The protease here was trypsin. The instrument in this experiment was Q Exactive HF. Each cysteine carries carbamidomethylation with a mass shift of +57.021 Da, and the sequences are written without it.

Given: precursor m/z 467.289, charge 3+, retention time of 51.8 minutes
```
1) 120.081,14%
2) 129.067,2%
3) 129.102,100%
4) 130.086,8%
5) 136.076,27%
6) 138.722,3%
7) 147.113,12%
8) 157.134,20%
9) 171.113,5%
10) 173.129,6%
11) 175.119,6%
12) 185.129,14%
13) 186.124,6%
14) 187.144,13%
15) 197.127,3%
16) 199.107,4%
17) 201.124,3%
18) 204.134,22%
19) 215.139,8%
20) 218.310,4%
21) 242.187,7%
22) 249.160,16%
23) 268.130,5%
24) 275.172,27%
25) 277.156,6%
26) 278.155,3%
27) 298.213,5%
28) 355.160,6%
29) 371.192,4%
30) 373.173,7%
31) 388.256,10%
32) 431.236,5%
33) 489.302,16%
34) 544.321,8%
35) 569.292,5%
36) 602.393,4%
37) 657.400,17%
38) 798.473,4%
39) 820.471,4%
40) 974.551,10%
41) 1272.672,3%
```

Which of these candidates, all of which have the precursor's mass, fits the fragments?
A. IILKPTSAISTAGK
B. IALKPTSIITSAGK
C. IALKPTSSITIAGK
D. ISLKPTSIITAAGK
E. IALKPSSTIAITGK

Option C. Count the b and y ions that match: 3 for A, 6 for B, 10 for C, 4 for D and 8 for E.

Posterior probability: 99%
Peak annotations: y1-H2O (129.102), y1-NH3 (130.086), y1 (147.113), a2 (157.134), b2 (185.129), y2-H2O (186.124), y2 (204.134), y3 (275.172), b3 (298.213), internal PTSS (373.173), y4 (388.256), y5 (489.302), y6 (602.393), b8 (798.473), y10 (974.551)